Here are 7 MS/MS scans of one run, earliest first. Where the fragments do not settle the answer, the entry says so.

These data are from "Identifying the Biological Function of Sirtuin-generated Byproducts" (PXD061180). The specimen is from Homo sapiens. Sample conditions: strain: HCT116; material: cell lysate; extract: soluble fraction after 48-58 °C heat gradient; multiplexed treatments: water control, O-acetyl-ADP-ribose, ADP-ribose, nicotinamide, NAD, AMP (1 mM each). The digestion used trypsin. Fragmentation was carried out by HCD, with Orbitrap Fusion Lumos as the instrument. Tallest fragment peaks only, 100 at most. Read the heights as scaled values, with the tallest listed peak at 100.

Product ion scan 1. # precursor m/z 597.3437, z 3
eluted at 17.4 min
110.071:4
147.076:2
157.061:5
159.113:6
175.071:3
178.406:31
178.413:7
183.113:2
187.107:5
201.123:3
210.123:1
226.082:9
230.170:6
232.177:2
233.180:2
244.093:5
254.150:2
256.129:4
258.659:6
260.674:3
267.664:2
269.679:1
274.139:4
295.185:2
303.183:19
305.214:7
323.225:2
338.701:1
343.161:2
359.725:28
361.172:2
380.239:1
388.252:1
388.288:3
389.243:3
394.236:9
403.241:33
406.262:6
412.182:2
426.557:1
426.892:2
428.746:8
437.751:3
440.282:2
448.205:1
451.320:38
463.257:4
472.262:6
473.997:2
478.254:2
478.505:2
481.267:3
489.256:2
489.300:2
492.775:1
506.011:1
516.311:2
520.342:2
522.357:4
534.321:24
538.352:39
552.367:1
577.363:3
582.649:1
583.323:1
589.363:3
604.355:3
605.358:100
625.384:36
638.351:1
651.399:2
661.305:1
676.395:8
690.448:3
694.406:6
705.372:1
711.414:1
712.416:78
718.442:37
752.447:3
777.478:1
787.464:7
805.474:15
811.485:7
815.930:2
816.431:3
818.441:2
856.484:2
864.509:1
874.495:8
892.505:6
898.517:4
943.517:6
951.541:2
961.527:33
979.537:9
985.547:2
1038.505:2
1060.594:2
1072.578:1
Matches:
1. [TMTpro]-TQALSSSVSSSK[TMTpro], 99%
PTMs: a TMTpro tag on the N-terminus and a TMTpro tag on K12; Molecular formula: C63[13C]14H134N16[15N]4O27; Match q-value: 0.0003; Source protein: DNA damage-binding protein 1 (DDB1, Q16531); Location: 758-769
Marked peaks:
| m/z | ion |
|---|---|
| 147.076 | int SS-CO |
| 157.061 | int SS-H2O |
| 159.113 | int SV-CO |
| 175.071 | int SS |
| 183.113 | int LS-H2O |
| 187.107 | int SV |
| 201.123 | int LS |
| 256.129 | int SSV-H2O |
| 260.674 | y2-H2O++ |
| 269.679 | y2++ |
| 274.139 | int SSV |
| 305.214 | tag ion |
| 361.172 | int SSSV |
| 406.262 | b1 |
| 451.320 | y1 |
| 516.311 | b2-H2O |
| 520.342 | y2-H2O |
| 534.321 | b2 |
| 538.352 | y2 |
| 577.363 | a3 |
| 605.358 | b3 |
| 625.384 | y3 |
| 690.448 | a4 |
| 694.406 | y4-H2O |
| 712.416 | y4 |
| 718.442 | b4 |
| 777.478 | a5 |
| 787.464 | b5-H2O |
| 805.474 | b5 |
| 811.485 | y5 |
| 864.509 | a6 |
| 874.495 | b6-H2O |
| 892.505 | b6 |
| 898.517 | y6 |
| 951.541 | a7 |
| 961.527 | b7-H2O |
| 979.537 | b7 |
| 985.547 | y7 |
| 1060.594 | b8-H2O |
| 1072.578 | y8 |

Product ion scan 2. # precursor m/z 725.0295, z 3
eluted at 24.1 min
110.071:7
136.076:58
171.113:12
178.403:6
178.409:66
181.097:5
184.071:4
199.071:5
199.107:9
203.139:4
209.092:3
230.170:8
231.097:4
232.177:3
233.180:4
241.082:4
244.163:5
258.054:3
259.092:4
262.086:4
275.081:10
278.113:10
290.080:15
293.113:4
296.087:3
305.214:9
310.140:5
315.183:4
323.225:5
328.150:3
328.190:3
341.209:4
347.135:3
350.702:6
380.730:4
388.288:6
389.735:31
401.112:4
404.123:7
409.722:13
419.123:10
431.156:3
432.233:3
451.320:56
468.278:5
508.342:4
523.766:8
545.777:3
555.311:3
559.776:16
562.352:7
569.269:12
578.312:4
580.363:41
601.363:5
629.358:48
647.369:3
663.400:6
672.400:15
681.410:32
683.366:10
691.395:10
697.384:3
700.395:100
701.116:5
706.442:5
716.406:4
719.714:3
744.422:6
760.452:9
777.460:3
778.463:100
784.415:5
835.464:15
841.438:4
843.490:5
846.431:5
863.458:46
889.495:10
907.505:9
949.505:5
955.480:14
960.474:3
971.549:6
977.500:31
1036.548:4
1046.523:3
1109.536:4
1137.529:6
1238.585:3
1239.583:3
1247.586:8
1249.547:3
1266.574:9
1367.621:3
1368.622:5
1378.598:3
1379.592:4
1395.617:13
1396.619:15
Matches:
1. [TMTpro]-D[Dehydrated]INAYNC[Carbamidomethyl]EEPTEK[TMTpro], 85%
PTMs: a TMTpro tag on the N-terminus, dehydration on D1, carbamidomethylation on C7 and a TMTpro tag on K13; Molecular formula: C81[13C]14H147N19[15N]4O32S; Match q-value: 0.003; Source protein: Peroxiredoxin-6 (PRDX6, P30041); Location: 85-97
Marked peaks:
| m/z | ion |
|---|---|
| 136.076 | immonium Y |
| 171.113 | int PT-CO |
| 181.097 | int PT-H2O |
| 199.107 | int PT |
| 231.097 | int TE |
| 241.082 | int EE-H2O |
| 259.092 | int EE |
| 262.086 | int C[Carbamidomethyl]E-CO |
| 275.081 | int NC[Carbamidomethyl] |
| 278.113 | int YN |
| 290.080 | int C[Carbamidomethyl]E |
| 305.214 | tag ion |
| 310.140 | int EPT-H2O |
| 328.150 | int EPT |
| 341.209 | y3++ |
| 380.730 | y4-H2O++ |
| 389.735 | y4++ |
| 401.112 | int C[Carbamidomethyl]EE-H2O |
| 404.123 | int NC[Carbamidomethyl]E |
| 419.123 | int C[Carbamidomethyl]EE |
| 451.320 | y1 |
| 562.352 | y2-H2O |
| 580.363 | y2 |
| 601.363 | a3 |
| 629.358 | b3 |
| 663.400 | y3-H2O |
| 672.400 | a4 |
| 681.410 | y3 |
| 683.366 | b4-NH3 |
| 700.395 | b4 |
| 760.452 | y4-H2O |
| 778.463 | y4 |
| 835.464 | a5 |
| 846.431 | b5-NH3 |
| 863.458 | b5 |
| 889.495 | y5-H2O |
| 907.505 | y5 |
| 949.505 | a6 |
| 960.474 | b6-NH3 |
| 977.500 | b6 |
| 1036.548 | y6 |
| 1109.536 | a7 |
| 1137.529 | b7 |
| 1238.585 | a8 |
| 1239.583 | a8 iso1 |
| 1249.547 | b8-NH3 |
| 1266.574 | b8 |
| 1367.621 | a9 |
| 1368.622 | a9 iso1 |
| 1378.598 | b9-NH3 |
| 1379.592 | b9-NH3 iso1 |
| 1395.617 | b9 |
| 1396.619 | b9 iso1 |

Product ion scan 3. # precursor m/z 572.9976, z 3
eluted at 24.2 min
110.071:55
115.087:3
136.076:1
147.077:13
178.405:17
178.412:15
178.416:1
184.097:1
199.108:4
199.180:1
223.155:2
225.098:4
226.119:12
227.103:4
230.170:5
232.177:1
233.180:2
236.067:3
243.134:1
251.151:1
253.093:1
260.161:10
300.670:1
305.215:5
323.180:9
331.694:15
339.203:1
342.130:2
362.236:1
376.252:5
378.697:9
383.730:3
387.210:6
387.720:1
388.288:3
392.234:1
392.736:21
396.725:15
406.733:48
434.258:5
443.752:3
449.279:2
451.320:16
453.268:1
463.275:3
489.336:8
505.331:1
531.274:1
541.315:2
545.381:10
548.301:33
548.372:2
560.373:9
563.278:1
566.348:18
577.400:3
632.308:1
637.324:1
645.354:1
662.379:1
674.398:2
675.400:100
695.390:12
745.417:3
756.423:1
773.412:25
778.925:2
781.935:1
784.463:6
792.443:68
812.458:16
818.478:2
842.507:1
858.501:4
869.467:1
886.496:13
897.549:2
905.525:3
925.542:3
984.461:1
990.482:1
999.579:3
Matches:
1. [TMTpro]-ALADHLPEDK[TMTpro], 99%
PTMs: a TMTpro tag on the N-terminus and a TMTpro tag on K10; Molecular formula: C64[13C]14H127N15[15N]4O23; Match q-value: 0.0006; Source protein: GPI-anchor transamidase component PIGS (PIGS, Q96S52); Location: 203-212
Marked peaks:
| m/z | ion |
|---|---|
| 110.071 | immonium H |
| 199.108 | int PE-CO |
| 223.155 | int HL-CO |
| 225.098 | int DH-CO |
| 227.103 | int PE |
| 251.151 | int HL |
| 253.093 | int DH |
| 305.215 | tag ion |
| 342.130 | int PED |
| 376.252 | b1 |
| 387.720 | y4-H2O++ |
| 396.725 | y4++ |
| 406.733 | b5++ |
| 451.320 | y1 |
| 453.268 | y5++ |
| 463.275 | b6++ |
| 489.336 | b2 |
| 560.373 | b3 |
| 566.348 | y2 |
| 675.400 | b4 |
| 695.390 | y3 |
| 784.463 | a5 |
| 792.443 | y4 |
| 812.458 | b5 |
| 897.549 | a6 |
| 905.525 | y5 |
| 925.542 | b6 |

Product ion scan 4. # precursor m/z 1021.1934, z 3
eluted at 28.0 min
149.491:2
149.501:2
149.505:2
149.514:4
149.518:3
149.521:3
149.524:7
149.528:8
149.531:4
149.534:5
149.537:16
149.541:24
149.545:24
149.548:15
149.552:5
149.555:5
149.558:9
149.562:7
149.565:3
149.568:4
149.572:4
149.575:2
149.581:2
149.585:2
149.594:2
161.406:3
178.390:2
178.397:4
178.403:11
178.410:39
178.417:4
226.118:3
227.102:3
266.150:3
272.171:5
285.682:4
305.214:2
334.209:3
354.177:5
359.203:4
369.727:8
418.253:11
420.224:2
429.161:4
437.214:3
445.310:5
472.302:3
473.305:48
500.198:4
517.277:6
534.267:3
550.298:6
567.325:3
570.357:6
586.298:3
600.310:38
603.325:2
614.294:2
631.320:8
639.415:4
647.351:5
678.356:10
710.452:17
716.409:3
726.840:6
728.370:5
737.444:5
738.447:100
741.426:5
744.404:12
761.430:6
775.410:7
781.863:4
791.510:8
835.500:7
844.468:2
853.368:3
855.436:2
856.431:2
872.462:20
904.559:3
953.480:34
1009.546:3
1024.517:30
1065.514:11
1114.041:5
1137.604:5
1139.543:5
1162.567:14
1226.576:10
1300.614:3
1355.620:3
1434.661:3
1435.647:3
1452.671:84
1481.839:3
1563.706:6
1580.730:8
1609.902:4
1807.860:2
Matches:
1. [TMTpro]-PAPPAPPPPQNLQPESDAPQQPGSSPR, 99%
PTMs: a TMTpro tag on the N-terminus; Molecular formula: C128[13C]7H210N36[15N]2O43; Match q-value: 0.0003; Source protein: Nuclear receptor corepressor 2 (NCOR2, Q9Y618); Location: 994-1020
Marked peaks:
| m/z | ion |
|---|---|
| 226.118 | int PQ |
| 227.102 | int PE |
| 266.150 | int APP |
| 272.171 | y2 |
| 305.214 | tag ion |
| 354.177 | int PQQ |
| 359.203 | y3 |
| 420.224 | int PPPQ |
| 429.161 | int PESD |
| 437.214 | int PPQN |
| 445.310 | a2 |
| 473.305 | b2 |
| 500.198 | int PESDA |
| 517.277 | int PPPPQ |
| 534.267 | int PPPQN |
| 550.298 | int PPQNL |
| 570.357 | b3 |
| 600.310 | y6 |
| 631.320 | int PPPPQN |
| 647.351 | int PPPQNL |
| 678.356 | int PPQNLQ |
| 710.452 | a5 |
| 726.840 | y14++ |
| 728.370 | y7 |
| 738.447 | b5 |
| 781.863 | y15-H2O++ |
| 835.500 | b6 |
| 856.431 | y8 |
| 953.480 | y9 |
| 1024.517 | y10 |
| 1065.514 | y20++ |
| 1114.041 | y21++ |
| 1139.543 | y11 |
| 1162.567 | y22++ |
| 1226.576 | y12 |
| 1355.620 | y13 |
| 1434.661 | y14-H2O |
| 1435.647 | y14-NH3 |
| 1452.671 | y14 |
| 1481.839 | b12 |
| 1563.706 | y15-NH3 |
| 1580.730 | y15 |
| 1609.902 | b13 |
| 1807.860 | y17 |

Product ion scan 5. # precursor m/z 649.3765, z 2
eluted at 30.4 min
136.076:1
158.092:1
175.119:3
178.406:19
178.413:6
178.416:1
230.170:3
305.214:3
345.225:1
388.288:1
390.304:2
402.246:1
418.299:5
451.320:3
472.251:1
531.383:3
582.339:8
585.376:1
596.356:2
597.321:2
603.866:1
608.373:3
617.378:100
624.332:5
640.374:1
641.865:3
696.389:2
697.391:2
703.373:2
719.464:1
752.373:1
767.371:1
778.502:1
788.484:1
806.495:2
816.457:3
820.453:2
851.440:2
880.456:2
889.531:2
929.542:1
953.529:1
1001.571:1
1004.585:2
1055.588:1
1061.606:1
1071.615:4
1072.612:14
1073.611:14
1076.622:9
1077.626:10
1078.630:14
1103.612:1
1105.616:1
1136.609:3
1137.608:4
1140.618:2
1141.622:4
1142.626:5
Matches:
1. [TMTpro]-LISTSM[Oxidation]LGR, 85%
PTMs: a TMTpro tag on the N-terminus and oxidation on M6; Molecular formula: C49[13C]7H101N13[15N]2O17S; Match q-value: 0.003; Source protein: Ribonuclease H2 subunit A (RNASEH2A, O75792); Location: 100-108
Marked peaks:
| m/z | ion |
|---|---|
| 158.092 | y1-NH3 |
| 175.119 | y1 |
| 305.214 | tag ion |
| 345.225 | y3 |
| 390.304 | a1 |
| 418.299 | b1 |
| 531.383 | b2 |
| 617.378 | prec-CH4SO++ |
| 640.374 | prec-H2O++ |
| 703.373 | y7-CH4SO |
| 719.464 | b4 |
| 767.371 | y7 |
| 778.502 | a5 |
| 788.484 | b5-H2O |
| 806.495 | b5 |
| 816.457 | y8-CH4SO |
| 880.456 | y8 |
| 889.531 | b6-CH4SO |
| 953.529 | b6 |
| 1105.616 | b8-H2O |

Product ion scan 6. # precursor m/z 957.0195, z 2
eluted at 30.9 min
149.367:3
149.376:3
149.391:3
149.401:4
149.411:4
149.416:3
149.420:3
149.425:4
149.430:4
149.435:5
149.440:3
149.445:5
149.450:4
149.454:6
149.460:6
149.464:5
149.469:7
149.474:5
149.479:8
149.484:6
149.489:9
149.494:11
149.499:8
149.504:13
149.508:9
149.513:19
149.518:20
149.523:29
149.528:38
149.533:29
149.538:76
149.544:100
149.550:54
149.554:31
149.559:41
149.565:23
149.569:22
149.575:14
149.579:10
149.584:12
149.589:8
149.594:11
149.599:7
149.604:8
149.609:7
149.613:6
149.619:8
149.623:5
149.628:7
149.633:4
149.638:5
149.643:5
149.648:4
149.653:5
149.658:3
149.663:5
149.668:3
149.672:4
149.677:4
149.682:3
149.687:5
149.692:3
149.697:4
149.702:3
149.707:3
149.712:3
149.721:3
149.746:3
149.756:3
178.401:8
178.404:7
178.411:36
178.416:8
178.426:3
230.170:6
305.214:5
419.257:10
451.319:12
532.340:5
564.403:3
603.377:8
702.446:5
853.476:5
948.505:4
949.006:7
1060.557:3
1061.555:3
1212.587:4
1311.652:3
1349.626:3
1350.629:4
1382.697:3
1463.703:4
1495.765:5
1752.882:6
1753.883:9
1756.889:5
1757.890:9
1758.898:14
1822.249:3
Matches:
1. [TMTpro]-NLAVNEDC[Carbamidomethyl]ELK[TMTpro], 70%
Marked peaks:
| m/z | ion |
|---|---|
| 305.214 | tag ion |
| 419.257 | b1 |
| 451.319 | y1 |
| 532.340 | b2 |
| 564.403 | y2 |
| 603.377 | b3 |
| 702.446 | b4 |
| 853.476 | y4 |
| 948.505 | prec-NH3++ |
| 949.006 | prec-NH3++ iso1 |
| 1060.557 | b7 |
| 1061.555 | b7 iso1 |
| 1349.626 | b9 |
| 1350.629 | b9 iso1 |

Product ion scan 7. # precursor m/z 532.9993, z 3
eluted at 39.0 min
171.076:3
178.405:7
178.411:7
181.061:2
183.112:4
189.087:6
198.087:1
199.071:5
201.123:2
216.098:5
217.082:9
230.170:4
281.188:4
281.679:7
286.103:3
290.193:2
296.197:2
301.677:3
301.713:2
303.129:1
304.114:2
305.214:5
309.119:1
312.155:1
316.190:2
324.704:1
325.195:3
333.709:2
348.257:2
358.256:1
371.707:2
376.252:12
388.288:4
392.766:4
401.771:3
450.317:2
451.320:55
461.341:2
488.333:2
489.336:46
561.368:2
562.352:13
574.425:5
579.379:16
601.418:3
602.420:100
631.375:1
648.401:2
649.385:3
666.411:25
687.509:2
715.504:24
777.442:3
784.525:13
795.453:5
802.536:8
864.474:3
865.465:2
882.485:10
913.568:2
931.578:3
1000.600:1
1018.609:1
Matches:
1. [TMTpro]-ALLISESQK[TMTpro], 99%
PTMs: a TMTpro tag on the N-terminus and a TMTpro tag on K9; Molecular formula: C59[13C]14H127N13[15N]4O21; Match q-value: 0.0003; Source protein: Zinc finger protein 346 (ZNF346, Q9UL40); Location: 80-88
Marked peaks:
| m/z | ion |
|---|---|
| 183.112 | int IS-H2O |
| 189.087 | int SE-CO |
| 198.087 | int SQ-H2O |
| 199.071 | int SE-H2O |
| 201.123 | int IS |
| 216.098 | int SQ |
| 217.082 | int SE |
| 281.679 | y2-NH3++ |
| 286.103 | int SES-H2O |
| 290.193 | y2++ |
| 304.114 | int SES |
| 305.214 | tag ion |
| 324.704 | y3-H2O++ |
| 325.195 | y3-NH3++ |
| 333.709 | y3++ |
| 348.257 | a1 |
| 376.252 | b1 |
| 451.320 | y1 |
| 461.341 | a2 |
| 489.336 | b2 |
| 561.368 | y2-H2O |
| 562.352 | y2-NH3 |
| 574.425 | a3 |
| 579.379 | y2 |
| 602.420 | b3 |
| 648.401 | y3-H2O |
| 649.385 | y3-NH3 |
| 666.411 | y3 |
| 687.509 | a4 |
| 715.504 | b4 |
| 777.442 | y4-H2O |
| 784.525 | b5-H2O |
| 795.453 | y4 |
| 802.536 | b5 |
| 864.474 | y5-H2O |
| 865.465 | y5-NH3 |
| 882.485 | y5 |
| 913.568 | b6-H2O |
| 931.578 | b6 |
| 1000.600 | b7-H2O |
| 1018.609 | b7 |